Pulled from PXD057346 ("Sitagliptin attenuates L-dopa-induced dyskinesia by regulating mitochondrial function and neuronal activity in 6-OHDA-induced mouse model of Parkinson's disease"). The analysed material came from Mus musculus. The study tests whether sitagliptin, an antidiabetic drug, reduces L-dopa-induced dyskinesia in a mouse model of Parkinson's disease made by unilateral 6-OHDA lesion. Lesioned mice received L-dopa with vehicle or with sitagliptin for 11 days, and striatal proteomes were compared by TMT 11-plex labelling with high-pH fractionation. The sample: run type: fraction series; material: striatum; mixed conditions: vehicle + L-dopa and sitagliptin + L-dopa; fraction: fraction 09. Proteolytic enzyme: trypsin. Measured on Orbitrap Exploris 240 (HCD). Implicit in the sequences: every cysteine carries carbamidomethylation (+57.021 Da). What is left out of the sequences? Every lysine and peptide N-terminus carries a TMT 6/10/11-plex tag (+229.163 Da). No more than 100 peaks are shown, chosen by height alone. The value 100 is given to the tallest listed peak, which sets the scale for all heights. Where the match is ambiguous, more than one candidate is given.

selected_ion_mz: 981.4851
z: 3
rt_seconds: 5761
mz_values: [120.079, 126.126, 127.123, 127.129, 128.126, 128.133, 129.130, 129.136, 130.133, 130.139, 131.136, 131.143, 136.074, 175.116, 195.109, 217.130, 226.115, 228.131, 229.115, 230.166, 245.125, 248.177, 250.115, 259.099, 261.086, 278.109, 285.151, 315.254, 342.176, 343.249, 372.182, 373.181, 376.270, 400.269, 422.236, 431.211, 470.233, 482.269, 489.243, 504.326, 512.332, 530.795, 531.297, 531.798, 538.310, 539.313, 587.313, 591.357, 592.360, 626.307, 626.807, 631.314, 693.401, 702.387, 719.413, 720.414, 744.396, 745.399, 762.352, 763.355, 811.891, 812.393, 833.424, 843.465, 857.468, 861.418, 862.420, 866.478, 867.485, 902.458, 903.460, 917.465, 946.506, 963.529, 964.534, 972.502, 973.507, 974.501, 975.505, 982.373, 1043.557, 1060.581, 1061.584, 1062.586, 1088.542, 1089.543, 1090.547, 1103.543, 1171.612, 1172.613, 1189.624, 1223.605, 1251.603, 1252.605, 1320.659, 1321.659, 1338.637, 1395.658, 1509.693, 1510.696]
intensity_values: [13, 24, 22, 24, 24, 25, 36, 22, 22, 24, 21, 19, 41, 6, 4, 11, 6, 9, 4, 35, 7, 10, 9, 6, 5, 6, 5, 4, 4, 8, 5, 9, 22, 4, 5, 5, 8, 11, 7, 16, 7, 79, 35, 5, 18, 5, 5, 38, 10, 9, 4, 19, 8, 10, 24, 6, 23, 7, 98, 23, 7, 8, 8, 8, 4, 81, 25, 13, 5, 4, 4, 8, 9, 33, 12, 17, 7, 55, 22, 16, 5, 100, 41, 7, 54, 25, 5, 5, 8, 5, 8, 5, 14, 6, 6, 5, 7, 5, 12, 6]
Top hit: LGCSDVINYSGNLMEPPFQSQK
Match probability: 99%
Modifications: only the fixed ones; Molecular formula: C123[13C]8H206N30[15N]2O40S2; Theoretical neutral mass: 2941.4720 Da; Share of listed intensity explained: 86%; Cleavages seen: 19 of 21; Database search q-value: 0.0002; Source protein: Thioredoxin domain-containing protein 9 (Txndc9, Q9CQ79); Protein's organism: Mus musculus; Order not shown by the fragments: C3-D5
Identified fragments: y1 376.270, y2 504.326, y3 591.357, y4 719.413, y5 866.478, y6 963.529, y6++ 482.269, y7 1060.581, y7++ 530.795, y8 1189.624, y9 1320.659, b1 343.249, b2 400.269, b5 762.352, b6 861.418, b7 974.501, b8 1088.542, b9 1251.603, b10 1338.637, b11 1395.658, b12 1509.693, y4-NH3 702.387, y6-NH3 946.506, y7-NH3 1043.557, y8-H2O 1171.612, a1 315.254, a6 833.424, a9 1223.605, int. PP 195.109, int. PF-CO 217.130, int. IN 228.131, int. PF 245.125, int. NY-CO 250.115, int. SGN 259.099, int. ME 261.086, int. NY 278.109, int. GNL 285.151, int. PPF 342.176, int. SGNL 372.182, int. PFQ 373.181, int. PPFQ 470.233, immonium F 120.079, immonium Y 136.074, whole tag 230.166, tag reporter 126.126, tag reporter 127.123, tag reporter 127.129, tag reporter 128.126, tag reporter 128.133, tag reporter 129.130, tag reporter 129.136, tag reporter 130.133, tag reporter 130.139, tag reporter 131.136, tag reporter 131.143, y7++ iso1 531.297, y7++ iso2 531.798, y3 iso1 592.360, y4 iso1 720.414, b5 iso1 763.355, b6 iso1 862.420, y5 iso1 867.485, y6 iso1 964.534, b7 iso1 975.505, y7 iso1 1061.584, y7 iso2 1062.586, b8 iso1 1089.543, b8 iso2 1090.547, y8-H2O iso1 1172.613, b9 iso1 1252.605, y9 iso1 1321.659, b12 iso1 1510.696